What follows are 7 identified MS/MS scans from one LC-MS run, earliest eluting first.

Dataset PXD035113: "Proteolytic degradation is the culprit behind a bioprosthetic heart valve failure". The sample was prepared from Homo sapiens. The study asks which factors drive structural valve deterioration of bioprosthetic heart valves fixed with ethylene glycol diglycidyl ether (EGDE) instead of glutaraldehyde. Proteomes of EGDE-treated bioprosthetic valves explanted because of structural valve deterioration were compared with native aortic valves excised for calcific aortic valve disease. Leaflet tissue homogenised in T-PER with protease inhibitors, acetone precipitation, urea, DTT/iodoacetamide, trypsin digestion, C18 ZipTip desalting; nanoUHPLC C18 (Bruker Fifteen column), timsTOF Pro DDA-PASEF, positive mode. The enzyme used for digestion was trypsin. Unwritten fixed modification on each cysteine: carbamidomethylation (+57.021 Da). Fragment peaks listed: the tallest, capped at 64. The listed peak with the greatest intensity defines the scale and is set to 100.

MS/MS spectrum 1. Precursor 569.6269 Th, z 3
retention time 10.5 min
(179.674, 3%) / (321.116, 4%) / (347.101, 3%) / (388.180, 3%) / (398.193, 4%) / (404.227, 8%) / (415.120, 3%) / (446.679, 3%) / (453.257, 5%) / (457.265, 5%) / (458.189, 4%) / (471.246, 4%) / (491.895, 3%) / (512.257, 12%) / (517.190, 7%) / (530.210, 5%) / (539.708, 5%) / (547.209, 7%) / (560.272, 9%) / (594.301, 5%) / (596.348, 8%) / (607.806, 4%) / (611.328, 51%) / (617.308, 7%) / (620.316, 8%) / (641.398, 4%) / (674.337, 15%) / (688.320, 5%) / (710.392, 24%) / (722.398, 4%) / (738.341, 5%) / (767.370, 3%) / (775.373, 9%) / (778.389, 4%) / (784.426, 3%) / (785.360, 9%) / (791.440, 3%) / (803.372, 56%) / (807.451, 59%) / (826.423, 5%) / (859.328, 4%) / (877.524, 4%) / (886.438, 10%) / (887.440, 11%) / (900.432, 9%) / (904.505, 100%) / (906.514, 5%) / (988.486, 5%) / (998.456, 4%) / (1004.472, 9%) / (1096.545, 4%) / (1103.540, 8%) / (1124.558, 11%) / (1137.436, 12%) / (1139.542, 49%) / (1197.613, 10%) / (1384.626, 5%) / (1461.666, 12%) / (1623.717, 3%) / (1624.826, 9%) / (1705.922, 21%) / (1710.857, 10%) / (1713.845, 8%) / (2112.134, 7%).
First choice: KGTVACGEPPVVEHAR [90%]
Mods: only the fixed ones
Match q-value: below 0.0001
Taxon: Homo sapiens
Identified fragments:
(179.674, 3%) [none] / (321.116, 4%) [none] / (347.101, 3%) [internal-CGE] / (388.180, 3%) [none] / (398.193, 4%) [none] / (404.227, 8%) [y7++] / (415.120, 3%) [none] / (446.679, 3%) [none] / (453.257, 5%) [none] / (457.265, 5%) [none] / (458.189, 4%) [none] / (471.246, 4%) [none] / (491.895, 3%) [none] / (512.257, 12%) [y4] / (517.190, 7%) [none] / (530.210, 5%) [none] / (539.708, 5%) [none] / (547.209, 7%) [none] / (560.272, 9%) [none] / (594.301, 5%) [y5-NH3] / (596.348, 8%) [none] / (607.806, 4%) [none] / (611.328, 51%) [y5] / (617.308, 7%) [b6] / (620.316, 8%) [none] / (641.398, 4%) [none] / (674.337, 15%) [b7] / (688.320, 5%) [none] / (710.392, 24%) [y6] / (722.398, 4%) [none] / (738.341, 5%) [none] / (767.370, 3%) [none] / (775.373, 9%) [a8] / (778.389, 4%) [none] / (784.426, 3%) [none] / (785.360, 9%) [b8-H2O] / (791.440, 3%) [none] / (803.372, 56%) [b8] / (807.451, 59%) [y7] / (826.423, 5%) [none] / (859.328, 4%) [none] / (877.524, 4%) [none] / (886.438, 10%) [none] / (887.440, 11%) [none] / (900.432, 9%) [b9] / (904.505, 100%) [y8] / (906.514, 5%) [none] / (988.486, 5%) [none] / (998.456, 4%) [none] / (1004.472, 9%) [none] / (1096.545, 4%) [b11] / (1103.540, 8%) [none] / (1124.558, 11%) [none] / (1137.436, 12%) [none] / (1139.542, 49%) [none] / (1197.613, 10%) [none] / (1384.626, 5%) [none] / (1461.666, 12%) [none] / (1623.717, 3%) [none] / (1624.826, 9%) [none] / (1705.922, 21%) [none] / (1710.857, 10%) [none] / (1713.845, 8%) [none] / (2112.134, 7%) [none].

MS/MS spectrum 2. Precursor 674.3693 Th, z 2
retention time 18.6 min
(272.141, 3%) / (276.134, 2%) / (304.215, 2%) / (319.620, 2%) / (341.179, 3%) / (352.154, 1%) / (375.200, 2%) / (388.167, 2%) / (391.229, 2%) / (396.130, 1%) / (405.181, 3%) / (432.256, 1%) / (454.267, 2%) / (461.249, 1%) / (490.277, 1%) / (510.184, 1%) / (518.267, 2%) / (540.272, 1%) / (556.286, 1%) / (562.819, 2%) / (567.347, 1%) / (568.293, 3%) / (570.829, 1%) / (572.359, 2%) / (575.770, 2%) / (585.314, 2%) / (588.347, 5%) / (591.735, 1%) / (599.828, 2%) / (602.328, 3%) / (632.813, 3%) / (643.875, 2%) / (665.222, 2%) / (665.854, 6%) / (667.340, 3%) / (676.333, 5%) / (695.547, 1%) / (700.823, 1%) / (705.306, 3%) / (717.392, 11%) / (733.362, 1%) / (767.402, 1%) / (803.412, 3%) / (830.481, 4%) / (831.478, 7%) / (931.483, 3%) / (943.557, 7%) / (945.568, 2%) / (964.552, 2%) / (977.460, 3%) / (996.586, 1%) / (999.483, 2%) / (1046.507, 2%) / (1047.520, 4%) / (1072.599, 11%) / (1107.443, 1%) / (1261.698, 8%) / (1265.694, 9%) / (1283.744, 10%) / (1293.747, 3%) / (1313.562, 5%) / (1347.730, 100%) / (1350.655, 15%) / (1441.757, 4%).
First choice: M(ox)KELLETVVNR [99%]
Mods: oxidation on M1
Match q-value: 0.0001
Taxon: Homo sapiens
Identified fragments:
(272.141, 3%) [none] / (276.134, 2%) [b2] / (304.215, 2%) [none] / (319.620, 2%) [none] / (341.179, 3%) [none] / (352.154, 1%) [none] / (375.200, 2%) [none] / (388.167, 2%) [none] / (391.229, 2%) [none] / (396.130, 1%) [none] / (405.181, 3%) [b3] / (432.256, 1%) [none] / (454.267, 2%) [b4-CH4SO] / (461.249, 1%) [none] / (490.277, 1%) [none] / (510.184, 1%) [none] / (518.267, 2%) [b4] / (540.272, 1%) [none] / (556.286, 1%) [none] / (562.819, 2%) [none] / (567.347, 1%) [b5-CH4SO] / (568.293, 3%) [none] / (570.829, 1%) [none] / (572.359, 2%) [none] / (575.770, 2%) [none] / (585.314, 2%) [none] / (588.347, 5%) [y5] / (591.735, 1%) [none] / (599.828, 2%) [none] / (602.328, 3%) [none] / (632.813, 3%) [none] / (643.875, 2%) [none] / (665.222, 2%) [none] / (665.854, 6%) [p-NH3++] / (667.340, 3%) [none] / (676.333, 5%) [none] / (695.547, 1%) [none] / (700.823, 1%) [none] / (705.306, 3%) [none] / (717.392, 11%) [y6] / (733.362, 1%) [none] / (767.402, 1%) [none] / (803.412, 3%) [none] / (830.481, 4%) [y7] / (831.478, 7%) [none] / (931.483, 3%) [none] / (943.557, 7%) [y8] / (945.568, 2%) [none] / (964.552, 2%) [none] / (977.460, 3%) [none] / (996.586, 1%) [none] / (999.483, 2%) [none] / (1046.507, 2%) [none] / (1047.520, 4%) [none] / (1072.599, 11%) [y9] / (1107.443, 1%) [none] / (1261.698, 8%) [none] / (1265.694, 9%) [none] / (1283.744, 10%) [none] / (1293.747, 3%) [none] / (1313.562, 5%) [none] / (1347.730, 100%) [p] / (1350.655, 15%) [none] / (1441.757, 4%) [none].

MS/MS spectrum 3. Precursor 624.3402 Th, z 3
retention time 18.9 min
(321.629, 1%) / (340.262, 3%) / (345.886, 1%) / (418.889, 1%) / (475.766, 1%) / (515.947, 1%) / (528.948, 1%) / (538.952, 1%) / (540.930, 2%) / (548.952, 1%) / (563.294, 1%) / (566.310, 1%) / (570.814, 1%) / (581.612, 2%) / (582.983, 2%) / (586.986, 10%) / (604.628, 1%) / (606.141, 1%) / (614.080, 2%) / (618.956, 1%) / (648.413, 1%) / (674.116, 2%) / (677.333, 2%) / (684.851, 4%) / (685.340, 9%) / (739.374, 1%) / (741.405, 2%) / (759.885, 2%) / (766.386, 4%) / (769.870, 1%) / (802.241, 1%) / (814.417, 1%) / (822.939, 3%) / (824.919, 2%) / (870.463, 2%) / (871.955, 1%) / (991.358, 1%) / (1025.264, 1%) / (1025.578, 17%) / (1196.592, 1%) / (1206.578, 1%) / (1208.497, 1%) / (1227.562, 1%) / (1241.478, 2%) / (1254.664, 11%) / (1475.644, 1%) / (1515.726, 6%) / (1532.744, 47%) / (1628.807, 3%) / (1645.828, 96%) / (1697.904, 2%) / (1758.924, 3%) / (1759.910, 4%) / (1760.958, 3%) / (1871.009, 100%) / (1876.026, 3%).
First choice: LLIYDNNKRPSGIPDR [90%]
Mods: none
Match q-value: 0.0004
Taxon: Homo sapiens
Identified fragments:
(321.629, 1%) [none] / (340.262, 3%) [b3] / (345.886, 1%) [none] / (418.889, 1%) [none] / (475.766, 1%) [none] / (515.947, 1%) [none] / (528.948, 1%) [none] / (538.952, 1%) [none] / (540.930, 2%) [none] / (548.952, 1%) [y14+++] / (563.294, 1%) [none] / (566.310, 1%) [none] / (570.814, 1%) [none] / (581.612, 2%) [none] / (582.983, 2%) [none] / (586.986, 10%) [none] / (604.628, 1%) [none] / (606.141, 1%) [none] / (614.080, 2%) [none] / (618.956, 1%) [none] / (648.413, 1%) [none] / (674.116, 2%) [none] / (677.333, 2%) [none] / (684.851, 4%) [y12++] / (685.340, 9%) [none] / (739.374, 1%) [none] / (741.405, 2%) [none] / (759.885, 2%) [none] / (766.386, 4%) [y13++] / (769.870, 1%) [none] / (802.241, 1%) [none] / (814.417, 1%) [y14-NH3++] / (822.939, 3%) [y14++] / (824.919, 2%) [none] / (870.463, 2%) [y15-H2O++] / (871.955, 1%) [none] / (991.358, 1%) [none] / (1025.264, 1%) [none] / (1025.578, 17%) [y9] / (1196.592, 1%) [none] / (1206.578, 1%) [none] / (1208.497, 1%) [none] / (1227.562, 1%) [none] / (1241.478, 2%) [none] / (1254.664, 11%) [none] / (1475.644, 1%) [none] / (1515.726, 6%) [none] / (1532.744, 47%) [none] / (1628.807, 3%) [none] / (1645.828, 96%) [none] / (1697.904, 2%) [none] / (1758.924, 3%) [none] / (1759.910, 4%) [none] / (1760.958, 3%) [none] / (1871.009, 100%) [p] / (1876.026, 3%) [none].

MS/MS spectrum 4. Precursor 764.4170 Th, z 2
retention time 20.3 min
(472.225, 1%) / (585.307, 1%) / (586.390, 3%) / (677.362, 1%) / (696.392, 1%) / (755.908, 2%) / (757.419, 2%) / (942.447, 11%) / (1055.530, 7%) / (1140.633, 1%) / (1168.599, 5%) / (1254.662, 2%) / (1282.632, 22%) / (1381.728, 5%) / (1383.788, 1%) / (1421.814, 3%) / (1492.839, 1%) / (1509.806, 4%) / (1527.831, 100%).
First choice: HLREYQDLLNVK [90%]
Mods: none
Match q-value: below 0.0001
Identified fragments:
(472.225, 1%) [none] / (585.307, 1%) [none] / (586.390, 3%) [y5] / (677.362, 1%) [none] / (696.392, 1%) [none] / (755.908, 2%) [p-NH3++] / (757.419, 2%) [none] / (942.447, 11%) [b7] / (1055.530, 7%) [b8] / (1140.633, 1%) [none] / (1168.599, 5%) [b9] / (1254.662, 2%) [a10] / (1282.632, 22%) [b10] / (1381.728, 5%) [b11] / (1383.788, 1%) [none] / (1421.814, 3%) [none] / (1492.839, 1%) [none] / (1509.806, 4%) [none] / (1527.831, 100%) [p].

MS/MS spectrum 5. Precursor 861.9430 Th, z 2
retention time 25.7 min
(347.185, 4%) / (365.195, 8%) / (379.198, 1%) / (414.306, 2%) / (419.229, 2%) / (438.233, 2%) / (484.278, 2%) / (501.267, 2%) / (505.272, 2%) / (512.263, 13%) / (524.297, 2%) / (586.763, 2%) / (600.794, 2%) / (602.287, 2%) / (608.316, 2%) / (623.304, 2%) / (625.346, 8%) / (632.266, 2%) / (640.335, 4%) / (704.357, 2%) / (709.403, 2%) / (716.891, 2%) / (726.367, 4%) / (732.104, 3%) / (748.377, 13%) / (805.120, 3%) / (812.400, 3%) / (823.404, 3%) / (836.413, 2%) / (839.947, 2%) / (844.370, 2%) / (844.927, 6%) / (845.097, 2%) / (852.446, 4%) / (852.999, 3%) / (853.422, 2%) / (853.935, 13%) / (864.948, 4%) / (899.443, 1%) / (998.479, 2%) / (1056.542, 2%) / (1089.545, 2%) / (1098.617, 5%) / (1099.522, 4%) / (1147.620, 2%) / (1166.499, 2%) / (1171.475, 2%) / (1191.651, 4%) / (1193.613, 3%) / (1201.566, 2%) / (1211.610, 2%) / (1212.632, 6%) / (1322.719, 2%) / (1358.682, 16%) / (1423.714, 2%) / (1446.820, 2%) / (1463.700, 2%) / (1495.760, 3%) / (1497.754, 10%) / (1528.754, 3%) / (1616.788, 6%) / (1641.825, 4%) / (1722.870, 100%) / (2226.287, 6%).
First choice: NLHFLTTQEDYTLK [90%]
Mods: none
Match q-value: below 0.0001
Taxon: Homo sapiens
Identified fragments:
(347.185, 4%) [b3-H2O] / (365.195, 8%) [b3] / (379.198, 1%) [none] / (414.306, 2%) [none] / (419.229, 2%) [none] / (438.233, 2%) [none] / (484.278, 2%) [none] / (501.267, 2%) [none] / (505.272, 2%) [none] / (512.263, 13%) [b4] / (524.297, 2%) [none] / (586.763, 2%) [none] / (600.794, 2%) [none] / (602.287, 2%) [none] / (608.316, 2%) [b5-NH3] / (623.304, 2%) [none] / (625.346, 8%) [b5] / (632.266, 2%) [none] / (640.335, 4%) [none] / (704.357, 2%) [none] / (709.403, 2%) [none] / (716.891, 2%) [none] / (726.367, 4%) [none] / (732.104, 3%) [none] / (748.377, 13%) [y12++] / (805.120, 3%) [none] / (812.400, 3%) [none] / (823.404, 3%) [none] / (836.413, 2%) [none] / (839.947, 2%) [none] / (844.370, 2%) [none] / (844.927, 6%) [none] / (845.097, 2%) [none] / (852.446, 4%) [none] / (852.999, 3%) [none] / (853.422, 2%) [p-NH3++] / (853.935, 13%) [none] / (864.948, 4%) [none] / (899.443, 1%) [none] / (998.479, 2%) [none] / (1056.542, 2%) [none] / (1089.545, 2%) [none] / (1098.617, 5%) [none] / (1099.522, 4%) [none] / (1147.620, 2%) [none] / (1166.499, 2%) [none] / (1171.475, 2%) [none] / (1191.651, 4%) [none] / (1193.613, 3%) [y10-H2O] / (1201.566, 2%) [none] / (1211.610, 2%) [y10] / (1212.632, 6%) [none] / (1322.719, 2%) [none] / (1358.682, 16%) [y11] / (1423.714, 2%) [none] / (1446.820, 2%) [none] / (1463.700, 2%) [b12] / (1495.760, 3%) [y12] / (1497.754, 10%) [none] / (1528.754, 3%) [none] / (1616.788, 6%) [none] / (1641.825, 4%) [none] / (1722.870, 100%) [p] / (2226.287, 6%) [none].

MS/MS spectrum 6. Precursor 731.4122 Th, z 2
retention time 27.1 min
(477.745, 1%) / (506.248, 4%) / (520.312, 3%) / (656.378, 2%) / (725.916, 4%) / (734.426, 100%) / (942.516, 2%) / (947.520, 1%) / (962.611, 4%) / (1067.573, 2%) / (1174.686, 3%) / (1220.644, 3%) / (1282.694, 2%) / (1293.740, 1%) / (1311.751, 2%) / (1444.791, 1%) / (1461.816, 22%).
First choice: KICLDLQAPLYK [90%]
Mods: only the fixed ones
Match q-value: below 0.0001
Taxon: Homo sapiens
Identified fragments:
(477.745, 1%) [none] / (506.248, 4%) [none] / (520.312, 3%) [y4] / (656.378, 2%) [none] / (725.916, 4%) [none] / (734.426, 100%) [none] / (942.516, 2%) [b8] / (947.520, 1%) [y8] / (962.611, 4%) [none] / (1067.573, 2%) [none] / (1174.686, 3%) [none] / (1220.644, 3%) [y10] / (1282.694, 2%) [none] / (1293.740, 1%) [none] / (1311.751, 2%) [none] / (1444.791, 1%) [none] / (1461.816, 22%) [p].

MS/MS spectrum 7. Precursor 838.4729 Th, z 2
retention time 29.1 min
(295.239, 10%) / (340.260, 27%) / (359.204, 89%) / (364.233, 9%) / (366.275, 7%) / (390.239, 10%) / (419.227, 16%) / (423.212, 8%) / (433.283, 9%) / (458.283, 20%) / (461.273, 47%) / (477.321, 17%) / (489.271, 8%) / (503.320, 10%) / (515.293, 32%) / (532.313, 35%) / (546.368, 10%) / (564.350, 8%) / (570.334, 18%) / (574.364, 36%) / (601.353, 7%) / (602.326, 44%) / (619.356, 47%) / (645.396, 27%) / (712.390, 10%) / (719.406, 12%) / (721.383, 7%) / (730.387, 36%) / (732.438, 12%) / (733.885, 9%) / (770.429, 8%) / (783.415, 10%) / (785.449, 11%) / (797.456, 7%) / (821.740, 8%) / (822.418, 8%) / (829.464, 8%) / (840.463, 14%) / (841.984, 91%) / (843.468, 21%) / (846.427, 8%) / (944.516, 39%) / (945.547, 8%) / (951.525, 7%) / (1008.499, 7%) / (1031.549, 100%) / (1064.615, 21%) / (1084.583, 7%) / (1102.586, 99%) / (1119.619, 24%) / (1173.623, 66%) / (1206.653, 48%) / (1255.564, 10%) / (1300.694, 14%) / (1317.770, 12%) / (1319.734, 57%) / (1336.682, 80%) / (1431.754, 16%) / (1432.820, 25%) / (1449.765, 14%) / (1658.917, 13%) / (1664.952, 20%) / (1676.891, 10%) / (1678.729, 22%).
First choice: LLIYAASTLQSGVPSR [99%]
Mods: none
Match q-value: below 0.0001
Identified fragments:
(295.239, 10%) [none] / (340.260, 27%) [b3] / (359.204, 89%) [y3] / (364.233, 9%) [none] / (366.275, 7%) [none] / (390.239, 10%) [internal-LIY] / (419.227, 16%) [internal-IYAA] / (423.212, 8%) [none] / (433.283, 9%) [none] / (458.283, 20%) [none] / (461.273, 47%) [internal-LIYA] / (477.321, 17%) [none] / (489.271, 8%) [none] / (503.320, 10%) [b4] / (515.293, 32%) [y5] / (532.313, 35%) [none] / (546.368, 10%) [a5] / (564.350, 8%) [none] / (570.334, 18%) [none] / (574.364, 36%) [b5] / (601.353, 7%) [none] / (602.326, 44%) [y6] / (619.356, 47%) [none] / (645.396, 27%) [b6] / (712.390, 10%) [none] / (719.406, 12%) [none] / (721.383, 7%) [none] / (730.387, 36%) [y7] / (732.438, 12%) [none] / (733.885, 9%) [none] / (770.429, 8%) [none] / (783.415, 10%) [none] / (785.449, 11%) [none] / (797.456, 7%) [none] / (821.740, 8%) [none] / (822.418, 8%) [none] / (829.464, 8%) [p-H2O++] / (840.463, 14%) [none] / (841.984, 91%) [none] / (843.468, 21%) [y8] / (846.427, 8%) [none] / (944.516, 39%) [y9] / (945.547, 8%) [none] / (951.525, 7%) [none] / (1008.499, 7%) [none] / (1031.549, 100%) [y10] / (1064.615, 21%) [none] / (1084.583, 7%) [y11-H2O] / (1102.586, 99%) [y11] / (1119.619, 24%) [none] / (1173.623, 66%) [y12] / (1206.653, 48%) [none] / (1255.564, 10%) [none] / (1300.694, 14%) [none] / (1317.770, 12%) [none] / (1319.734, 57%) [none] / (1336.682, 80%) [y13] / (1431.754, 16%) [y14-H2O] / (1432.820, 25%) [none] / (1449.765, 14%) [y14] / (1658.917, 13%) [none] / (1664.952, 20%) [none] / (1676.891, 10%) [none] / (1678.729, 22%) [none].